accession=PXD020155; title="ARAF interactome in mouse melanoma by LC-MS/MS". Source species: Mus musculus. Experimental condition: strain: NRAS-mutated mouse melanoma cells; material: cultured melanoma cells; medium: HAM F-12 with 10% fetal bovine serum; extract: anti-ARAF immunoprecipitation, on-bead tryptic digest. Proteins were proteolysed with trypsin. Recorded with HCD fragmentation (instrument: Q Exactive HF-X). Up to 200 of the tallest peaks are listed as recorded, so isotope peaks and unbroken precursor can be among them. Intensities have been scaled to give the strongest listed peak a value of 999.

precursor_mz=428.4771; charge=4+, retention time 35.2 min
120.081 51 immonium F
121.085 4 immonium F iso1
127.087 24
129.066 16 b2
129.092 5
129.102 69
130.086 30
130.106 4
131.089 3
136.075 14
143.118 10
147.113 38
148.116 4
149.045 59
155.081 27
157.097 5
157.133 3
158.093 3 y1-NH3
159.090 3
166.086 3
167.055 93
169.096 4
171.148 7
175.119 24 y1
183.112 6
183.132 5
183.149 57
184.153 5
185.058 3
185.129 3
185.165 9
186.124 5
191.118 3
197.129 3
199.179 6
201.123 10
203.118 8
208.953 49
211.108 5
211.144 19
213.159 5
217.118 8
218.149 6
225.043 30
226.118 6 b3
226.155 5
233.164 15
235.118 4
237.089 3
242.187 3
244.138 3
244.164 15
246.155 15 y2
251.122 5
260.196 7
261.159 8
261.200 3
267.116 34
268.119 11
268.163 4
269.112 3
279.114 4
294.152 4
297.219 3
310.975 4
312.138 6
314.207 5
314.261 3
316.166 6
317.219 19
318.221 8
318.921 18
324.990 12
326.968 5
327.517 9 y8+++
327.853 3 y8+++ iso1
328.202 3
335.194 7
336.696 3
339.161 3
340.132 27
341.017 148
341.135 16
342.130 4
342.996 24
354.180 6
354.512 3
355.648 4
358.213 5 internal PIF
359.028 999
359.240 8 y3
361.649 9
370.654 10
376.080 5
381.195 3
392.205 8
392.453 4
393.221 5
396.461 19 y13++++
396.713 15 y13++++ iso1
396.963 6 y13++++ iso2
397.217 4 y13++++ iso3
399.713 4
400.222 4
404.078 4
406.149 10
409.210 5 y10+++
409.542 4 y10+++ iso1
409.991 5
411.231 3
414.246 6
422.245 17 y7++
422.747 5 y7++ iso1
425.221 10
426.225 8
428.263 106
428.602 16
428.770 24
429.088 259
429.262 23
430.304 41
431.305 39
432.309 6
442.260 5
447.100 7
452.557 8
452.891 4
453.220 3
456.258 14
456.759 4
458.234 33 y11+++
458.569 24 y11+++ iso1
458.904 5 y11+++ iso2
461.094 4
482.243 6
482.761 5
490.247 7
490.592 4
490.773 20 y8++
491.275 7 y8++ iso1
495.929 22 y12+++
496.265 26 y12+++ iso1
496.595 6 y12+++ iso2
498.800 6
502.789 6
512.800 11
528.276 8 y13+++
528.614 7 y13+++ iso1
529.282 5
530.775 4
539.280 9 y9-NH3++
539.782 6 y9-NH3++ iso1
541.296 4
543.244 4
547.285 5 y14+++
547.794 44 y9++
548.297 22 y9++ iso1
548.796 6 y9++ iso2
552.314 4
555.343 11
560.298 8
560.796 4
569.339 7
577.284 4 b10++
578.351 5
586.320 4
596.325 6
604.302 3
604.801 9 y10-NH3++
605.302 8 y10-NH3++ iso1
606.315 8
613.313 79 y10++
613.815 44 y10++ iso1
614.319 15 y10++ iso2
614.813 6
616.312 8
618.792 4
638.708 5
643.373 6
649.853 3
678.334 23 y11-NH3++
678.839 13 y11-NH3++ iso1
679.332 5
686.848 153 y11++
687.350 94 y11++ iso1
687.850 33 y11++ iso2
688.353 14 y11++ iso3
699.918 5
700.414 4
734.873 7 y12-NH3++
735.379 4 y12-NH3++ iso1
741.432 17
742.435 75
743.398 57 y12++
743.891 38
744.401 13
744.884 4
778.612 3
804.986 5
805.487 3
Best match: AGPIFMNHREQALAR
Chance of being right: 99%
Mods: none; Cleavages seen: 12 of 14; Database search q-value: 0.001; Source protein: E3 ubiquitin-protein ligase MYCBP2 (Mycbp2, Q7TPH6); Location: 882-896; Order not fixed by the main ion series: R9-E10, Q11-A12